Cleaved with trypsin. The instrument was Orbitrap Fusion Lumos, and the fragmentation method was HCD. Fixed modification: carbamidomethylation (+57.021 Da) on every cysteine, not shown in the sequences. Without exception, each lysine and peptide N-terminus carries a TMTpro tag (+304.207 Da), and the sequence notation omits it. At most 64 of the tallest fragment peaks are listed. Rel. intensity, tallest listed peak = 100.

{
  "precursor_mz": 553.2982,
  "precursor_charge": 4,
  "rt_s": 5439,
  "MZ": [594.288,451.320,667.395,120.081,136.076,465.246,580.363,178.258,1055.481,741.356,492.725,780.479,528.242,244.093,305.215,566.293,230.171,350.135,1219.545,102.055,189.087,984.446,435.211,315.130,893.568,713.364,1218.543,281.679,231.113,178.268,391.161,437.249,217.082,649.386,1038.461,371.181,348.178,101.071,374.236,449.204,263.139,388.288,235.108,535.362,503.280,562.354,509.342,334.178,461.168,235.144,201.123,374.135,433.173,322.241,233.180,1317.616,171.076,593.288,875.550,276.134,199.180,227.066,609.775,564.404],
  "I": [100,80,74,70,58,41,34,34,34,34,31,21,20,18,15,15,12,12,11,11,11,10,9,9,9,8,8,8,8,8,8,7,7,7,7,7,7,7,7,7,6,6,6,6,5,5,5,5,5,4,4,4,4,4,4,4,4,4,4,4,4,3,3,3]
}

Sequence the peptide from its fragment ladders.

Neutral mass 2209.164 Da (precursor m/z 553.2982, 4+).

Take water plus a proton (19.018) as the start and read the y series from the C-terminus:
y1 451.320: +432.302 = K(+304.21)
y2 580.363: +129.043 = E
y3 667.395: +87.032 = S
y4 780.479: +113.084 = L/I
y5 893.568: +113.089 = L/I
Spacing between the final y ion and MH+: 1316.60 = a stretch of undetermined residues

Start at 1.007 (a proton) and follow the b series from the N-terminus:
b1 465.246: +464.239 = C(+57.02) with the terminal +304.21
b2 594.288: +129.042 = E
b3 741.356: +147.068 = F
b5 984.446: +243.090 = a gap that could be D + Q, or E + N, or G + W
b6 1055.481: +71.035 = A
b7 1218.543: +163.062 = Y
b8 1317.616: +99.073 = V

Combined: CEF[243.090]AYVLLSEK. These steps give only the mass of each gap. Read L as L or I.

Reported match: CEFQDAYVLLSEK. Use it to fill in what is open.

QD weighs 243.086, for the gap of 243.090.
Peptide mass: 2209.159 Da (calculated).

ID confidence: very strong
Fragment ions: 451.32 = y1+ | 580.36 = y2+ | 667.40 = y3+ | 780.48 = y4+ | 893.57 = y5+ | 465.25 = b1+ | 594.29 = b2+ | 741.36 = b3+ | 984.45 = b5+ | 1055.48 = b6+ | 1218.54 = b7+ | 1317.62 = b8+ | 562.35 = y2-H2O+ | 281.68 = y2-H2O++ | 649.39 = y3-H2O+ | 875.55 = y5-H2O+ | 1038.46 = b6-NH3+ | 437.25 = a1+ | 566.29 = a2+ | 713.36 = a3+ | 189.09 = int. SE-CO | 201.12 = int. LS | 217.08 = int. SE | 235.11 = int. AY | 235.14 = int. YV-CO | 244.09 = int. QD | 263.14 = int. YV | 276.13 = int. FQ | 315.13 = int. QDA | 334.18 = int. AYV | 350.14 = int. DAY | 391.16 = int. FQD | 449.20 = int. DAYV | 101.07 = Imm-Q | 102.06 = Imm-E | 120.08 = Imm-F | 136.08 = Imm-Y | 305.22 = tag ion | 1219.55 = b7+ isotope